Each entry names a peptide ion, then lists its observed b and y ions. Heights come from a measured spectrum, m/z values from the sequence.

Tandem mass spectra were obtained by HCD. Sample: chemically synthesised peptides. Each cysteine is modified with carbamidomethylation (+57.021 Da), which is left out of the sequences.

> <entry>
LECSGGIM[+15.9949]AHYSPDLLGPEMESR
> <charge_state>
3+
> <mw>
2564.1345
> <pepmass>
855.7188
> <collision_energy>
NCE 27
peak_mz|rel. int.|annotation
175.1190|2|y1
243.1339|52|b2
262.1510|9|y2
374.6683|20|y6++
391.1936|3|y3
403.1646|24|b3
459.7211|5|y8++
490.1966|3|b4
522.2341|7|y4
547.2181|2|b5
622.3030|10|y11++
651.2767|2|y5
661.7788|2|b12++
665.8190|2|y12++
717.3236|2|b7
748.3294|40|y6
767.8187|12|b14++
805.3509|100|y7
815.8801|8|y14++
824.3607|8|b15++
851.3987|3|y15++
880.9028|4|b16++
909.4135|3|b17++
918.4349|27|y8
924.9164|14|y16++
981.4584|6|y17++
1009.9692|9|y18++
1031.5190|14|y9
1038.4799|41|y19++
1081.9958|53|y20++
1146.5459|4|y10
1162.0112|84|y21++
1226.5325|12|y22++
1243.5988|25|y11
1322.5504|5|b12
1330.6307|15|y12
1493.6941|9|y13
1534.6301|2|b14
1630.7529|3|y14

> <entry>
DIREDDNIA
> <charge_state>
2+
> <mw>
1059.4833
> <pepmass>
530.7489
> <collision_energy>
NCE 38
peak_mz|rel. int.|annotation
203.1390|4|y2
229.1183|3|b2
372.6616|1|b6++
385.2194|3|b3
514.2620|3|b4
629.2889|12|b5
744.3159|44|b6
858.3588|100|b7

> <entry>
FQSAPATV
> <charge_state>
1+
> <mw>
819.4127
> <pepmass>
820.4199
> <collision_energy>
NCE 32
peak_mz|rel. int.|annotation
219.1339|36|y2
276.1343|40|b2
290.1711|4|y3
363.1663|17|b3
387.2238|100|y4
434.2034|4|b4
458.2609|8|y5
545.2930|2|y6

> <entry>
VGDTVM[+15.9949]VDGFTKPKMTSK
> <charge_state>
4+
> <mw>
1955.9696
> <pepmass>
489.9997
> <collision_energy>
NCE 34
peak_mz|rel. int.|annotation
147.1128|94|y1
157.0972|25|b2
234.1448|56|y2
272.1241|17|b3
335.1925|25|y3
373.1718|38|b4
460.7653|12|y8++
466.2330|21|y4
472.2402|65|b5
534.2995|17|y9++
562.8102|73|y10++
594.3279|8|y5
604.2953|8|b17+++
619.2756|19|b6
620.3237|85|y11++
669.8579|60|y12++
691.3807|100|y6
743.3756|46|y13++
746.3792|17|b14++
792.9099|10|y14++
819.4757|12|y7
920.5234|19|y8